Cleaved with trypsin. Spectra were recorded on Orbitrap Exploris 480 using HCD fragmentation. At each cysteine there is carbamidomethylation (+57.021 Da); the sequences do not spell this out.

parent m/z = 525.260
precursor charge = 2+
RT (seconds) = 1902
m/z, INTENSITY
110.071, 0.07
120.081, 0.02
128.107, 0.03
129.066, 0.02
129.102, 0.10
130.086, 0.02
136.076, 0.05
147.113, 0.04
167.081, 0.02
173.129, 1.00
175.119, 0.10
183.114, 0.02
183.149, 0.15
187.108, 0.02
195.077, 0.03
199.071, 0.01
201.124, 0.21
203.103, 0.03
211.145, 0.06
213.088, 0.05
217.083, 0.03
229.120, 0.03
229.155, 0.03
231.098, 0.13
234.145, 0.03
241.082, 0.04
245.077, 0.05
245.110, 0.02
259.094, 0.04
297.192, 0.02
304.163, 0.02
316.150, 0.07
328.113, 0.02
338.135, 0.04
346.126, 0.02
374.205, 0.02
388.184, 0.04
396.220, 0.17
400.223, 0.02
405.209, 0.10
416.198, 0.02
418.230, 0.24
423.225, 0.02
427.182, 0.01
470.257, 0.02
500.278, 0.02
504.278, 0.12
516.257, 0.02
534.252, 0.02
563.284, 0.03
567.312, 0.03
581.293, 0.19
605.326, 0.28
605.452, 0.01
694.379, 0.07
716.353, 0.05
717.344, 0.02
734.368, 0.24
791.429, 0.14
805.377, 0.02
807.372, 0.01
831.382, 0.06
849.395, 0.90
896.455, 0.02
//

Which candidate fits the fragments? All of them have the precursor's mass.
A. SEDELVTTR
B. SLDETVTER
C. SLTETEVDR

B = SLDETVTER.

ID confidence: 0.99
Labelled peaks:
175.119,y1
304.163,y2
405.209,y3
504.278,y4
605.326,y5
734.368,y6
849.395,y7
201.124,b2
316.150,b3
388.184,y3-17
716.353,y6-18
717.344,y6-17
831.382,y7-18
416.198,y7-18^2
183.114,b2-18
427.182,b4-18
173.129,a2
516.257,p-18^2
203.103,internal ET-28
213.088,internal ET-18
217.083,internal DE-28
229.120,internal LD
231.098,internal ET
245.077,internal DE
328.113,internal DET-18
346.126,internal DET